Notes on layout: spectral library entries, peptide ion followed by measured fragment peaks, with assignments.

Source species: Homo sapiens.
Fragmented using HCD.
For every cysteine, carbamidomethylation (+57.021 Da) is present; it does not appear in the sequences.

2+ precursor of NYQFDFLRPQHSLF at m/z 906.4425
101.0710 540 Imm-Q
110.0713 698 Imm-H
120.0807 699 Imm-F
129.1021 219
136.0754 647 Imm-Y
146.0601 103
147.1123 82
159.0915 180
173.1283 134 internal SL-CO
175.1184 125
181.0964 76
185.1644 260
187.1075 205
197.1277 70
201.1224 173 internal SL
202.0817 88
207.1121 92
213.1600 141
214.1546 96
217.1333 111
219.1123 67
225.0980 203 internal HS
226.1184 83 internal PQ
233.0915 172
235.1073 130
250.1180 999 a2
276.1341 73 internal QF
278.1129 420 b2
292.1282 124 internal YQ
294.1812 67
295.1404 106
328.1865 197
360.1542 97
372.1179 82
388.1599 67 b3-H2O
389.1429 128 b3-NH3
391.1597 98 internal QFD
406.1710 583 b3
482.2048 102
503.2615 152 y4
553.2399 67 b4
563.2884 81 internal PQHSL
611.2950 92
620.3007 100
710.3480 117
728.3728 139 y6
744.8509 96
758.3610 86 b12-H2O^2
758.8610 155 b12-NH3^2
759.3749 125 y12-NH3^2
767.3654 145 b12^2
866.4542 79 y7-H2O
867.4424 71 y7-NH3
884.4698 241 y7
981.4792 70
997.5505 132 y8
1084.5148 214 b8
1144.6216 281 y9
1259.6520 350 y10
1281.6259 75
1309.6288 164 b10
1406.7231 398 y11
1517.7230 91
1534.7841 113 y12
ID confidence: firm

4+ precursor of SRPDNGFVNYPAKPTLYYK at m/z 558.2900
110.0712 63
120.0807 999 Imm-F
129.1020 507 y1-H2O
130.0861 105 y1-NH3
136.0754 752 Imm-Y
141.1020 67 internal PA-CO
147.1124 165 y1
159.0911 45
169.0968 102 internal PA
175.1186 64
177.1017 49
186.1234 61 internal VN-CO
200.1384 59 internal AK
213.0859 45 internal PD
214.1178 222 internal VN
219.1484 53
227.1133 164 b2-NH3
233.0914 82
244.1402 90 b2
250.1179 330 internal NY-CO
260.1051 57
278.1123 85 internal NY
297.1911 115 internal PAK
305.6328 46 b6-NH3^2
310.1754 137 y2
312.1908 40 internal PTL
314.1443 73 b6^2
327.1293 47 internal PDN
332.1604 39 internal YPA
359.2030 75
364.6758 37
365.1682 222
373.1887 74
373.6806 70
377.1820 36 internal VNY
379.1666 43 b7-NH3^2
384.1489 41 internal PDNG
456.2186 132 b4
473.2415 108 y3
475.2530 48 internal PTLY
530.3100 38
540.8054 385 y9^2
570.2627 69 b5
590.3173 68
599.2895 72 a6
609.2719 59 b6-H2O
622.3376 103 y10^2
627.2821 448 b6
670.8474 54 y11-NH3^2
679.3608 85 y11^2
728.8937 117 y12^2
729.3339 39
738.3165 56
746.3531 103 a7
757.3231 131 b7-NH3
771.4376 65
774.3506 245 b7
784.4223 341 y6
912.5132 62 y7
934.5004 53
970.4351 42 b9-NH3
983.5503 64 y8
987.4578 37 b9
1080.6055 237 y9
ID confidence: firm

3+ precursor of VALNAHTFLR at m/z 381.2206
110.0713 856 Imm-H
116.0706 62
120.0807 338 Imm-F
129.1021 158
130.0861 89
136.0753 143
141.1017 60
143.1176 862 a2
147.1127 101
156.0764 58
157.1332 788 internal AL-CO
158.0921 276 y1-NH3
171.1124 332 b2
175.1185 610 y1
176.1068 137
181.1082 72 internal AH-CO
183.1125 136
185.1285 323 internal AL
186.0871 80 internal NA
209.1027 199 internal AH
211.1064 83
221.1279 287 internal TF-CO
228.1342 289 internal LN
233.1460 108
239.1131 85 internal HT
249.1226 227 internal TF
262.2002 130
271.1761 113 y2-NH3
276.2165 109
288.2017 147 y2
299.1706 253 internal ALN
305.1346 58
322.2213 236
323.1458 93 internal NAH
328.1862 330 y5-H2O^2
337.1920 419 y5^2
363.7044 209 y6-H2O^2
368.6969 92
372.7103 161 y6^2
377.7025 134
391.2090 79
403.6997 80
412.2136 101
412.7079 76
416.2228 75
421.2213 139 y7-NH3^2
429.7320 271 y7^2
435.2155 74
435.2703 272 y3
473.2459 324
477.7619 70 y8-NH3^2
486.2727 190 y8^2
505.2727 79
513.2864 63
521.7914 155 y9^2
536.3182 999 y4
546.3047 79
655.3651 130 y5-H2O
656.3576 98
673.3766 710 y5
744.4133 490 y6
841.4319 100 y7-NH3
858.4564 581 y7
869.4228 120
ID confidence: firm

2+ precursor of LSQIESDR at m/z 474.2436
110.0721 27
112.0880 15 Imm-R-NH3
115.0878 21
116.0713 19
125.1080 96
128.1075 33
129.0663 72
129.1028 35
131.1183 33
136.0762 192
147.1133 18
155.1181 167
156.1028 13
158.0930 71 y1-NH3
173.1289 487 a2
175.1193 727 y1
181.0613 72
183.1132 83 b2-H2O
185.1665 12
196.1449 107
197.1288 335
198.0885 15 internal SQ-H2O
199.0715 35
201.1239 278 b2
214.1548 62 internal QI-CO
216.0979 221 internal SQ
224.1400 34
225.1231 109
226.0826 67
235.1232 16
235.1447 103
242.1507 67 internal QI
255.9491 13
273.1202 17 y2-NH3
288.2032 16
290.1450 87 y2
294.1449 68
311.1725 165 b3-H2O
329.1831 113 b3
354.1703 23
360.1509 36 y3-NH3
362.1787 17
365.1808 148 y6-H2O^2
377.1781 585 y3
414.2693 15
470.8581 16
488.2112 189 y4-H2O
506.2215 987 y4
555.2405 26
590.3214 28
619.3055 999 y5
686.3387 61
705.3560 151
706.3475 45
729.3569 136 y6-H2O
730.3389 267 y6-NH3
741.3204 21
747.3647 317 y6
749.3564 26
799.3592 22
809.3917 18
816.3918 77 y7-H2O
834.3978 387 y7
844.3780 83
ID confidence: firm

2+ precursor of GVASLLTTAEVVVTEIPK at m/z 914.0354
120.0814 89
129.1030 407 a2
147.1133 123 y1
157.0978 329 b2
159.0772 102 internal AS
173.1293 82 internal SL-CO
183.1138 82 internal SL-H2O
201.1255 139 internal SL
225.1604 93
226.1562 124 y2-H2O
228.1353 250 b3
244.1665 999 y2
254.1513 199 internal ASL-H2O
270.1821 79
272.1617 102 internal ASL
294.1812 94
296.1981 182
297.1576 305 b4-H2O
311.1721 140
315.1683 236 b4
329.1837 131
339.2040 286
353.2193 189
357.2508 197 y3
365.2186 130
382.2472 190
383.2280 130
397.2436 86
400.2595 281 a5
410.2407 368 b5-H2O
424.2528 115
428.2531 312 b5
429.2437 119
442.2667 93
452.2888 208
486.2950 145 y4
496.3151 83
511.2934 118
513.3449 156 a6
523.3278 195 b6-H2O
541.3402 128 b6
542.3260 80
587.3420 278 y5
601.3219 95
624.3730 112 b7-H2O
686.4114 213 y6
700.3847 106
725.4240 114 b8-H2O
728.3867 86
778.4420 88
785.4825 205 y7
796.4561 86 b9-H2O
884.5526 165 y8
885.5385 86
1013.5921 370 y9
1025.5469 101
1043.5583 91
1084.6293 428 y10
1086.6244 86
1159.6691 89
1185.6787 493 y11
1187.6689 107
1286.7249 909 y12
1399.8120 492 y13
ID confidence: firm